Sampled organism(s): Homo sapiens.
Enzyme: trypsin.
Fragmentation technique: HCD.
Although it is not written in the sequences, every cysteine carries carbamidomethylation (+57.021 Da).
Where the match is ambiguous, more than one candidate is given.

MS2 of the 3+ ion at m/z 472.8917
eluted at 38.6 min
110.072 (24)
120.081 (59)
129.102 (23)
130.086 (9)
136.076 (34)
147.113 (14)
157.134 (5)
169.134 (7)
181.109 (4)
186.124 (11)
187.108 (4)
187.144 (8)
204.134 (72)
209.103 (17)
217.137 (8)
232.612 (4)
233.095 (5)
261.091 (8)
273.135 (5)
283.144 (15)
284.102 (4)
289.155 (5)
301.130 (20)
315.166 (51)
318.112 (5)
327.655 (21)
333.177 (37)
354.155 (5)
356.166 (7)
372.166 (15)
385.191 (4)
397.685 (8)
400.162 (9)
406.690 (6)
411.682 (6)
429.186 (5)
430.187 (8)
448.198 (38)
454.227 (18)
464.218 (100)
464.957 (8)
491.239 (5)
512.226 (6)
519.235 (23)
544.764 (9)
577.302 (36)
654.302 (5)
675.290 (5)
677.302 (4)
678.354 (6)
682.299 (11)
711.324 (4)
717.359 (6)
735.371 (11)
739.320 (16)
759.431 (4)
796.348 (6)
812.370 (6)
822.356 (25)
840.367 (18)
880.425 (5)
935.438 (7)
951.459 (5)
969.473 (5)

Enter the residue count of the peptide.
The peptide is 12 residues long.

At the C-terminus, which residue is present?
Lysine, i.e. K.

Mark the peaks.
{"y4": 464.218, "y2": 204.134, "imm. F": 120.081, "y3-H2O": 315.166, "b3": 448.198, "y3": 333.177, "y5": 577.302, "imm. Y": 136.076, "b7-H2O": 822.356, "imm. H": 110.072, "b4": 519.235, "y1-H2O": 129.102, "internal YH": 301.130, "b7": 840.367, "internal HA": 209.103, "b6": 739.320, "internal YHA": 372.166, "a2": 283.144, "y1": 147.113, "y2-H2O": 186.124, "y7": 735.371, "b5": 682.299, "y1-NH3": 130.086, "y10-H2O 2+": 544.764, "b3-H2O": 430.187, "internal ME": 261.091, "b8-H2O": 935.438, "y6": 678.354, "y7-H2O": 717.359, "a7": 812.370, "b7-H2O 2+": 411.682, "y9-H2O": 951.459, "internal HAYG": 429.186, "y5 2+": 289.155, "y8-H2O": 880.425, "internal ME-CO": 233.095, "internal YH-CO": 273.135, "internal MEG": 318.112, "a4": 491.239, "a5": 654.302, "y9": 969.473, "y2-NH3": 187.108, "y4 2+": 232.612, "internal HA-CO": 181.109, "a6": 711.324}

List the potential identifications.
FYHAYGTLMEGK
Estimated confidence: 0.99

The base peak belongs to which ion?
The peak at m/z 464.218 is the ion y4, which here means the last 4 residues (MEGK), charge 1+.

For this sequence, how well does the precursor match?
Computed m/z 472.8921, giving -0.8 ppm error.

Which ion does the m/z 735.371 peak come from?
m/z 735.371: y7, the last 7 residues (GTLMEGK), charge 1+.

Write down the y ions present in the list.
y1, y2, y3, y4, y5, y6, y7 and y9.